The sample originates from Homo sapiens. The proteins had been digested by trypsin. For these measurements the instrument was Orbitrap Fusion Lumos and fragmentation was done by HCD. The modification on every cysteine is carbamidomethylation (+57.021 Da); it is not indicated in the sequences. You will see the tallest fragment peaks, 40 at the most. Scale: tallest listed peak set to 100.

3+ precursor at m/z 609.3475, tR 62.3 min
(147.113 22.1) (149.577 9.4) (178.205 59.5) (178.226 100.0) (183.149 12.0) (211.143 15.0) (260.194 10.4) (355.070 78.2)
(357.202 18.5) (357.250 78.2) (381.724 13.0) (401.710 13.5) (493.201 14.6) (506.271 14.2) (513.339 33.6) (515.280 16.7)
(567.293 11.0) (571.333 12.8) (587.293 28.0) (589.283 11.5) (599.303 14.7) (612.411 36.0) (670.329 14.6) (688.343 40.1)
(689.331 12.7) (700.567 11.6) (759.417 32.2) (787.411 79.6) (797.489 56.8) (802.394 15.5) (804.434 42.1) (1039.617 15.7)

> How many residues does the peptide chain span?
16 residues long.

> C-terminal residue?
Residue: lysine (K).

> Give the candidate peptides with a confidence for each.
DRAPFTVK[GG]NAVGVPIK
Probability: 99%

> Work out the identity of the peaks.
y_1 147.113
int PI-CO 183.149
int PI 211.143
y_2 260.194
y_3 357.250
b_8-H2O++ 506.271
y_5 513.339
b_8++ 515.280
b_5 587.293
b_10-NH3++ 599.303
y_6 612.411
b_6-H2O 670.329
b_6 688.343
a_7 759.417
b_7 787.411
y_8 797.489
y_9 1039.617

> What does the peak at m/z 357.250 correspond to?
Ion y_3 is the peak at m/z 357.250: the last 3 residues (PIK), charge 1+.

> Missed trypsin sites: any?
Number missed: 1, directly after R2.

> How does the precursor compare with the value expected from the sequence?
The expected m/z is 609.3476, making the error -0.2 ppm.